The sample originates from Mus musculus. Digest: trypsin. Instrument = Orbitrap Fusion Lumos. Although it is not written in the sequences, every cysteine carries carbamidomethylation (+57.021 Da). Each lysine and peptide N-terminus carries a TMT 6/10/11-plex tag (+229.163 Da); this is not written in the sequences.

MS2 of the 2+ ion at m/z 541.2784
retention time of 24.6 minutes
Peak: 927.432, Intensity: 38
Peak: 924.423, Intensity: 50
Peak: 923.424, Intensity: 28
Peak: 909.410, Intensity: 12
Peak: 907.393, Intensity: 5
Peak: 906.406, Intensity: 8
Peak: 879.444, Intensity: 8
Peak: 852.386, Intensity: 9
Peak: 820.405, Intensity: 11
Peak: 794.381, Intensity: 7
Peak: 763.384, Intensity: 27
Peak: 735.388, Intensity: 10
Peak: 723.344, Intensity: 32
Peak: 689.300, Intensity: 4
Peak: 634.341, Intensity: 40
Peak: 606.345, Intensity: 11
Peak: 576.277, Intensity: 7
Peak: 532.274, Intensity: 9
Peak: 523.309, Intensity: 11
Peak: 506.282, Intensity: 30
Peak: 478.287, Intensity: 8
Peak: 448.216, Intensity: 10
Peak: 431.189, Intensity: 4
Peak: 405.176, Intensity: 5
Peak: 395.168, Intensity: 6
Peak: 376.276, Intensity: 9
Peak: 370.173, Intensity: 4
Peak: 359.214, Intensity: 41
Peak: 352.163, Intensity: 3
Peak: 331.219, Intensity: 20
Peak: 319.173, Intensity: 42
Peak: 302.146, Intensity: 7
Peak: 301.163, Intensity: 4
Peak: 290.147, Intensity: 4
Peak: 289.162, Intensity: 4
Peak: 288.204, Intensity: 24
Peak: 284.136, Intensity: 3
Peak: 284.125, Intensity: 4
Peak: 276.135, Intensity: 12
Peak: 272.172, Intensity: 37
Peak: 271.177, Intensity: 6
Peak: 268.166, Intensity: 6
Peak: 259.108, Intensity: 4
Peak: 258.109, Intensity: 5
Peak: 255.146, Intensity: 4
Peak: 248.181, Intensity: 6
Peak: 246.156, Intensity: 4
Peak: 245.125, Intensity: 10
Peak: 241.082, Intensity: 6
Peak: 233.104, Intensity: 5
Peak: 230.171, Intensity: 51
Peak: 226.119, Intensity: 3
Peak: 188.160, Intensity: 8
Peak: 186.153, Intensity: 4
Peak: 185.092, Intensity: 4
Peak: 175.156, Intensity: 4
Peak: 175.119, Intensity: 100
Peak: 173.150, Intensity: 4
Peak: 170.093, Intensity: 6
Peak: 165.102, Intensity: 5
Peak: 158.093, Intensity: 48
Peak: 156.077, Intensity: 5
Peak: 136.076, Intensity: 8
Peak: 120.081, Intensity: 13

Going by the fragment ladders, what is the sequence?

Precursor record: m/z 541.2784 | charge 2+ | neutral mass 1080.542 Da.

y series read C-terminus first; origin at water plus a proton (19.018):
y1 175.119: +156.101 = R
y3 319.173: +144.054 = a gap that could be G + S
y4 448.216: +129.043 = E
y5 576.277: +128.061 = Q
y6 723.344: +147.067 = F
Intact peptide (MH+) less the final y ion: 358.21 = E with the terminal +229.16

b-ion ladder, read starting at the N-terminus, from a single proton (1.007):
b1 359.214: +358.207 = E with the terminal +229.16
b2 506.282: +147.068 = F
b3 634.341: +128.059 = Q
b4 763.384: +129.043 = E
b5 820.405: +57.021 = G
Step from the final b ion to the whole peptide (MH+ - H2O): 243.13 = a gap that could be R + S

The complement of y 175.119 lies 87.03 from b 820.405: S

The peptide EFQEGSR is the match, with a theoretical mass of 1080.540 Da.

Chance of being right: 0.99
Annotation: 120.081 = imm F; 158.093 = y1-NH3+; 175.119 = y1+; 230.171 = intact tag; 245.125 = y2-NH3+; 258.109 = QE internal; 276.135 = FQ internal; 301.163 = y3-H2O+; 302.146 = y3-NH3+; 319.173 = y3+; 331.219 = a1+; 359.214 = b1+; 405.176 = FQE internal; 431.189 = y4-NH3+; 448.216 = y4+; 478.287 = a2+; 506.282 = b2+; 532.274 = precursor-H2O++; 576.277 = y5+; 606.345 = a3+; 634.341 = b3+; 723.344 = y6+; 735.388 = a4+; 763.384 = b4+; 820.405 = b5+